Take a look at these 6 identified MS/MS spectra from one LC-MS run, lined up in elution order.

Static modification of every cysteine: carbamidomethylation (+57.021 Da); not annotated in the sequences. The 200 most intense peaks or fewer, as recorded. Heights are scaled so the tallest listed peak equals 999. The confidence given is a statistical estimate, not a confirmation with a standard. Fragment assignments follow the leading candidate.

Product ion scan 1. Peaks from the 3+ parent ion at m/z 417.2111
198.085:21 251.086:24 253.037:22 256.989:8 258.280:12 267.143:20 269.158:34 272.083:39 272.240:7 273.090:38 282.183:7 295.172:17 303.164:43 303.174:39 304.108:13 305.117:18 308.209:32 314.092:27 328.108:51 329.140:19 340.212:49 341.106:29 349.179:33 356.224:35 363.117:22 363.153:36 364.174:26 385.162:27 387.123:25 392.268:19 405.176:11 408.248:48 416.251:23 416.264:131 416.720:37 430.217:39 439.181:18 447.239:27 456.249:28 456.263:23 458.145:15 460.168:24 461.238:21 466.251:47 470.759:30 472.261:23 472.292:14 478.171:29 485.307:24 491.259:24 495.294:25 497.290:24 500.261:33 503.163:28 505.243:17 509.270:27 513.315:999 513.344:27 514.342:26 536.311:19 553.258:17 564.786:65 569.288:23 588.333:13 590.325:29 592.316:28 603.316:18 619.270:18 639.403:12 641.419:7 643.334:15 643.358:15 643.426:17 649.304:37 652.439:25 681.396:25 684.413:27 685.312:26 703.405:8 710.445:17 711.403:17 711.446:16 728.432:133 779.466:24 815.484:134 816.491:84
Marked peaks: 303.174 -> y3; 513.315 -> y5; 641.419 -> y6; 728.432 -> y7; 815.484 -> y8; 408.248 -> y8 2+; 509.270 -> y10 2+; 710.445 -> y7-H2O; 711.403 -> y7-NH3; 500.261 -> y10-H2O 2+; 282.183 -> internal PLA; 303.164 -> internal SSK; 711.446 -> y7-H2O M+1; 816.491 -> y8 M+1
Peptide: MTSDSSKPLAGR 0.90
Theoretical neutral mass: 1248.6132 Da | Backbone bonds with an ion: 6 of 11 | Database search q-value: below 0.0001 | Taxon: Caulobacter vibrioides

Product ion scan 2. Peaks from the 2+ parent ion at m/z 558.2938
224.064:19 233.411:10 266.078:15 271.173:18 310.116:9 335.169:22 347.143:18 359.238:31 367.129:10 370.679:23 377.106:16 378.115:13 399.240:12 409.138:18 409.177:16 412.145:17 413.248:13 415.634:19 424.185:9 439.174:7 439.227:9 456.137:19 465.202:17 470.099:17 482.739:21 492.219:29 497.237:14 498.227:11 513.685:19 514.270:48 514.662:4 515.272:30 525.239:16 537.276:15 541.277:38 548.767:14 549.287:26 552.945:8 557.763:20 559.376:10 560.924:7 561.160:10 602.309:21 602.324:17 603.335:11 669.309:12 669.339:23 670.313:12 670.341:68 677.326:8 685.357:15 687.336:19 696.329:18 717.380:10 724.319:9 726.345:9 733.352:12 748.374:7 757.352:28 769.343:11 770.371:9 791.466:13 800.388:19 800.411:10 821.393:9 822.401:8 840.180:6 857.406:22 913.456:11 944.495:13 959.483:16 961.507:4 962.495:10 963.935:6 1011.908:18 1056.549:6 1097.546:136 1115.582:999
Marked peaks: 359.238 -> y3; 602.324 -> y5; 959.483 -> y8; 399.240 -> b3; 514.270 -> b4; 757.352 -> b6; 271.173 -> y2-NH3; 497.237 -> b4-NH3; 549.287 -> p-H2O 2+; 1115.582 -> p; 515.272 -> b4 M+1
Peptide: RLEDQDALR 0.90
Theoretical neutral mass: 1114.5731 Da | Backbone bonds with an ion: 4 of 8 | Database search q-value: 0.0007 | Taxon: Caulobacter vibrioides

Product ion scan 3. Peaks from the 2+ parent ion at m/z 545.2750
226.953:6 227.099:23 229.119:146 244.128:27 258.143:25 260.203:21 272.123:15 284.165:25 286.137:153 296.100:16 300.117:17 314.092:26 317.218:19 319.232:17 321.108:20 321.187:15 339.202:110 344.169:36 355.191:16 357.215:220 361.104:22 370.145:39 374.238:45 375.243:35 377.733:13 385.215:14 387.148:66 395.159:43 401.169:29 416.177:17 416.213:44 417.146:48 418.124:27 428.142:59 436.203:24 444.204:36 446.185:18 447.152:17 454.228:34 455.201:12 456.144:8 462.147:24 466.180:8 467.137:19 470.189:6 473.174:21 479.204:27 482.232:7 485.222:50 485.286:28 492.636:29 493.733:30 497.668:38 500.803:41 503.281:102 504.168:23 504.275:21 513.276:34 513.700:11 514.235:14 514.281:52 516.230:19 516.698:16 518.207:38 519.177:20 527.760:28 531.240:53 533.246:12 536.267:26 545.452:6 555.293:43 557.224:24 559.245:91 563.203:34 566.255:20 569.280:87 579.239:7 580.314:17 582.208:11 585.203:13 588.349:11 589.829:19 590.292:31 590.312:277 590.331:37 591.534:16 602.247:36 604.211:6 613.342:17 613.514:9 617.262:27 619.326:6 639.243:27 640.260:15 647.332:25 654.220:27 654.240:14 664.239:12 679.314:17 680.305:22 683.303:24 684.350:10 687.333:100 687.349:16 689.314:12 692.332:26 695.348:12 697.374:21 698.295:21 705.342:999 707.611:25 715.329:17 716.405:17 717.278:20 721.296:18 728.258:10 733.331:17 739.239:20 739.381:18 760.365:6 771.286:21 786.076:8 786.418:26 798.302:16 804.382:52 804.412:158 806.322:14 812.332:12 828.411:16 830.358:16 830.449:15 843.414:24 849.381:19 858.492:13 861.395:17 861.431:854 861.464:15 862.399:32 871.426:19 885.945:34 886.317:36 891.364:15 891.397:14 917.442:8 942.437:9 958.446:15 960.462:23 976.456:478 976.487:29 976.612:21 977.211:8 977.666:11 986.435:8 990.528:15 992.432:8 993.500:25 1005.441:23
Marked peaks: 317.218 -> y3; 374.238 -> y4; 503.281 -> y5; 590.312 -> y6; 705.342 -> y7; 804.412 -> y8; 861.431 -> y9; 976.456 -> y10; 229.119 -> b2; 286.137 -> b3; 830.358 -> b9; 357.215 -> y4-NH3; 687.333 -> y7-H2O; 344.169 -> y7-H2O 2+; 843.414 -> y9-H2O; 958.446 -> y10-H2O; 482.232 -> b5-H2O; 698.295 -> b7-H2O; 812.332 -> b9-H2O; 258.143 -> a3; 536.267 -> p-H2O 2+; 272.123 -> internal DGV; 387.148 -> internal DGVD
Peptide: LDGVDSEGGLK 0.99
Theoretical neutral mass: 1088.5350 Da | Backbone bonds with an ion: 9 of 10 | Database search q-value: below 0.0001 | Taxon: Caulobacter vibrioides

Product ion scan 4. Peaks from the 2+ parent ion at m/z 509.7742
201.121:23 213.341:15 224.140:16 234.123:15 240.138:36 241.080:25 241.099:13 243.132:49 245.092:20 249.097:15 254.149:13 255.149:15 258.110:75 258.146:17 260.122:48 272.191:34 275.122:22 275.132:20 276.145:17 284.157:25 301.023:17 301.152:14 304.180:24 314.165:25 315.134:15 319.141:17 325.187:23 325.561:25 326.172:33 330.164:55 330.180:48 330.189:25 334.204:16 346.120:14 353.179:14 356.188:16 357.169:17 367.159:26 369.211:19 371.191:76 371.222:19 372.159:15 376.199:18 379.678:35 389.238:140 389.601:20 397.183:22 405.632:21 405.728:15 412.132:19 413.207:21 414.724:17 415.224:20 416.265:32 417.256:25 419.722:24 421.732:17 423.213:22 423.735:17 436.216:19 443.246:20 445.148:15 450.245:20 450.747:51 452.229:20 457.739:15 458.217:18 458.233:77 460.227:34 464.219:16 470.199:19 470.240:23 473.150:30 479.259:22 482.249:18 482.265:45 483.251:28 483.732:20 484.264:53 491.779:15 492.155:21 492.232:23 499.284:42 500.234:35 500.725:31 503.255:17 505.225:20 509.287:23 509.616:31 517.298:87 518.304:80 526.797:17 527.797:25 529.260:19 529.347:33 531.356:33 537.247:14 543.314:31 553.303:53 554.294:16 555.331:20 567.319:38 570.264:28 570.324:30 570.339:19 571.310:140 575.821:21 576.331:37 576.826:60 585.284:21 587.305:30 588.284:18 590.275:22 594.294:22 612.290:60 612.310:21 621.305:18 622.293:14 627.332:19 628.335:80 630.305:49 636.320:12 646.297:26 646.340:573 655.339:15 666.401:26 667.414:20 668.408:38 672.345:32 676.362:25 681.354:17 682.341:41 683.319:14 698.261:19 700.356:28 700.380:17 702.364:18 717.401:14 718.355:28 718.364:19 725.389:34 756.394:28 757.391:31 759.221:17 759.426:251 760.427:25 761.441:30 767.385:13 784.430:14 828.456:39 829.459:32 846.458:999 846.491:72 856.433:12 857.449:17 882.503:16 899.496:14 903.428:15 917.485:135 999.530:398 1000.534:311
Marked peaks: 389.238 -> y3; 517.298 -> y4; 646.340 -> y5; 759.426 -> y6; 846.458 -> y7; 423.735 -> y7 2+; 917.485 -> y8; 260.122 -> b3; 630.305 -> b6; 258.146 -> y2-H2O; 371.222 -> y3-H2O; 499.284 -> y4-H2O; 628.335 -> y5-H2O; 828.456 -> y7-H2O; 414.724 -> y7-H2O 2+; 415.224 -> y7-NH3 2+; 899.496 -> y8-H2O; 450.245 -> y8-H2O 2+; 612.290 -> b6-H2O; 725.389 -> b7-H2O; 201.121 -> internal SL; 243.132 -> internal LE; 258.110 -> internal EQ; 330.164 -> internal SLE; 353.179 -> internal LEQ-H2O; 371.191 -> internal LEQ; 500.234 -> internal EQIE; 760.427 -> y6 M+1; 829.459 -> y7-H2O M+1
Peptide: TASLEQIEK 0.99
Theoretical neutral mass: 1017.5342 Da | Backbone bonds with an ion: 6 of 8 | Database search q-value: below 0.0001 | Taxon: Caulobacter vibrioides

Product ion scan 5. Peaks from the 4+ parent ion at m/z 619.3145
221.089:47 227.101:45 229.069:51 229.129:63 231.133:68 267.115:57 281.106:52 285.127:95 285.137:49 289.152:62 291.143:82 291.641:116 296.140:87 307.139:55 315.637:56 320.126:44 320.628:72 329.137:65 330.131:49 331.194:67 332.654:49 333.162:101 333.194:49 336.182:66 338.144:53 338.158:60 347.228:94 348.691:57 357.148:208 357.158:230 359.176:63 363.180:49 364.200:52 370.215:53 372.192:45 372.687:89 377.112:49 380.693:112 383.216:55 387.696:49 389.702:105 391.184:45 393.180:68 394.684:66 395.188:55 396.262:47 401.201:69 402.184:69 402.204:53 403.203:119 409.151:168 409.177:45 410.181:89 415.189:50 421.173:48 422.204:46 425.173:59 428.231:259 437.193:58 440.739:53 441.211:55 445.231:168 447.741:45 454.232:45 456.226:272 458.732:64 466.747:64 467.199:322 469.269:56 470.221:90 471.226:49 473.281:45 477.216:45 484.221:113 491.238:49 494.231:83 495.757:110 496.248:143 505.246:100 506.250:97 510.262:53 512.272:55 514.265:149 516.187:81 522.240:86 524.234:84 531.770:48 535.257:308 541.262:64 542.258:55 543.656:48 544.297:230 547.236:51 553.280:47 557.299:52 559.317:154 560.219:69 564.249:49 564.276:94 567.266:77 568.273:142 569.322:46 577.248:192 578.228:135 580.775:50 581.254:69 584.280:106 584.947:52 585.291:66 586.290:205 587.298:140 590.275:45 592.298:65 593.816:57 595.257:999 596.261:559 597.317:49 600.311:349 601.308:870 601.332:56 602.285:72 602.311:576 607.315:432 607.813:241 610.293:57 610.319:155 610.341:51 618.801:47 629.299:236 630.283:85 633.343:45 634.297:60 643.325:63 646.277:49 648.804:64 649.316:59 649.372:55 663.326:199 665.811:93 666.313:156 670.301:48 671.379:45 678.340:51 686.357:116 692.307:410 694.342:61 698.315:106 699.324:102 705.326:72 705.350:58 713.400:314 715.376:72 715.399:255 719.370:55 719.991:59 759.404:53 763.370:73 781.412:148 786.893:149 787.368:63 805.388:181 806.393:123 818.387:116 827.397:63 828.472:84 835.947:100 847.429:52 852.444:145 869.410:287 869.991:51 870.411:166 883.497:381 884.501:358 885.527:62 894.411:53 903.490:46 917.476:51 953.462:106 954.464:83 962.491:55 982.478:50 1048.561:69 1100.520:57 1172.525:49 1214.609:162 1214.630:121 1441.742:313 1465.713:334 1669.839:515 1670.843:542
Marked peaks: 347.228 -> y3; 781.412 -> y7; 852.444 -> y8; 1214.609 -> y11; 1441.742 -> y14; 786.893 -> y15 2+; 1669.839 -> y16; 296.140 -> b3; 410.181 -> b4; 467.199 -> b5; 595.257 -> b6; 692.307 -> b7; 805.388 -> b8; 403.203 -> b8 2+; 847.429 -> b17 2+; 1100.520 -> y10-NH3; 577.248 -> b6-H2O; 578.228 -> b6-NH3; 338.144 -> b7-NH3 2+; 787.368 -> b8-H2O; 394.684 -> b8-NH3 2+; 567.266 -> a6; 357.158 -> internal PMAG; 359.176 -> internal MAGV; 363.180 -> internal PQH; 456.226 -> internal PMAGV; 553.280 -> internal PMAGVP; 634.297 -> internal PQHAAE; 395.188 -> b8-NH3 2+ M+1; 596.261 -> b6 M+1; 806.393 -> b8 M+1; 1670.843 -> y16 M+1
Peptide: GTHNGQPIPMAGVPQHAAEAYLSK 0.99
Theoretical neutral mass: 2473.2172 Da | Backbone bonds with an ion: 12 of 23 | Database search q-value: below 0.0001 | Taxon: Caulobacter vibrioides
Further peaks fit a co-eluting peptide: GMYGLLGPNGAGK (2+), giving 409.151 -> b4; 522.240 -> b5; 600.311 -> y7; 883.497 -> y10

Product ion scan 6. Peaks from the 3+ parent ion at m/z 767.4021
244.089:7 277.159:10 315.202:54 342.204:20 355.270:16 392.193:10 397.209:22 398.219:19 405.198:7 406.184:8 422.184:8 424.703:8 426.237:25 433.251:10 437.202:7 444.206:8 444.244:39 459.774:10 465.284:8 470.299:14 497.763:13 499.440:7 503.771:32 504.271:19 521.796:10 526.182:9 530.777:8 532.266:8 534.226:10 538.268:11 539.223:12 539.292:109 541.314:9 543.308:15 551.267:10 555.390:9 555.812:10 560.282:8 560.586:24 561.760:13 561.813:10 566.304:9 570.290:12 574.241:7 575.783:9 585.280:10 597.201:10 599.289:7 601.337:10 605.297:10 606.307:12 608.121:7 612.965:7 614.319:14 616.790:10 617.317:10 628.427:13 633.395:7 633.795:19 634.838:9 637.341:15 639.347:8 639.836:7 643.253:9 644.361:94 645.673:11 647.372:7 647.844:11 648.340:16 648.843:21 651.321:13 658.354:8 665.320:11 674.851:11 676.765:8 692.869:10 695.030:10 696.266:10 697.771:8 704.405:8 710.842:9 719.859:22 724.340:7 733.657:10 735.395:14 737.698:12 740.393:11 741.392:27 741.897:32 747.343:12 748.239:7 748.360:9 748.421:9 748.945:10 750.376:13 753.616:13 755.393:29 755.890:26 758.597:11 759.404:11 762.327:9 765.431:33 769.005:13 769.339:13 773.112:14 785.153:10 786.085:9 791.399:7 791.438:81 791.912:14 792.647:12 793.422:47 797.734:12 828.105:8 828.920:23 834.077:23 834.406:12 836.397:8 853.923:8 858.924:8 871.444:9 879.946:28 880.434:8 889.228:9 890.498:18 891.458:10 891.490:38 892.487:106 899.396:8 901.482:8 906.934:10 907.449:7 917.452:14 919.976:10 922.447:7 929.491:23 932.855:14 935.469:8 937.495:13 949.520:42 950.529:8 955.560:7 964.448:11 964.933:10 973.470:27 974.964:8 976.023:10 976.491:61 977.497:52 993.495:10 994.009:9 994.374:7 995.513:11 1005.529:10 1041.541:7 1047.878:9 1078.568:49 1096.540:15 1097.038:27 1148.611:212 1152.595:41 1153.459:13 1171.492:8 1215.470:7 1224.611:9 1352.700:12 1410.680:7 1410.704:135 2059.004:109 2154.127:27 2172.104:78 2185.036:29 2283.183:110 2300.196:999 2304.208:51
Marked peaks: 315.202 -> y3; 444.244 -> y4; 543.308 -> y5; 644.361 -> y6; 791.438 -> y7; 890.498 -> y8; 1005.529 -> y9; 1152.595 -> y10; 647.844 -> y12 2+; 973.470 -> y19 2+; 2059.004 -> y20; 2172.104 -> y21; 355.270 -> b3; 470.299 -> b4; 793.422 -> b7; 397.209 -> b7 2+; 892.487 -> b8; 949.520 -> b9; 503.771 -> b10 2+; 539.292 -> b11 2+; 1148.611 -> b12; 648.340 -> b13 2+; 1410.704 -> b14; 755.393 -> b15 2+; 828.920 -> b16 2+; 993.495 -> b19 2+; 2154.127 -> b21; 426.237 -> y4-H2O; 906.934 -> y18-H2O 2+; 907.449 -> y18-NH3 2+; 964.448 -> y19-H2O 2+; 639.347 -> b6-NH3; 530.777 -> b11-NH3 2+; 566.304 -> b12-NH3 2+; 639.836 -> b13-NH3 2+; 919.976 -> b18-H2O 2+; 765.431 -> a7; 2300.196 -> p; 342.204 -> internal LLD; 504.271 -> b10 2+ M+1; 648.843 -> b13 2+ M+1; 755.890 -> b15 2+ M+1; 950.529 -> b9 M+1
Peptide: KLLDEGHVGGAAFDVFTVEPAK 0.90; or KLLDEGHVGGAAFDVFVTEPAK 0.10
Theoretical neutral mass: 2299.1848 Da | Backbone bonds with an ion: 18 of 21 | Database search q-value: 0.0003 | Taxon: Caulobacter vibrioides

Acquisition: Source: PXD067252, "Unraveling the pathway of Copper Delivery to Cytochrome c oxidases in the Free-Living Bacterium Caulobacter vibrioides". The sample material stems from Caulobacter vibrioides NA1000. The sample: strain: NA1000; material: whole cells. Digestion: trypsin. Which instrument? timsTOF Pro.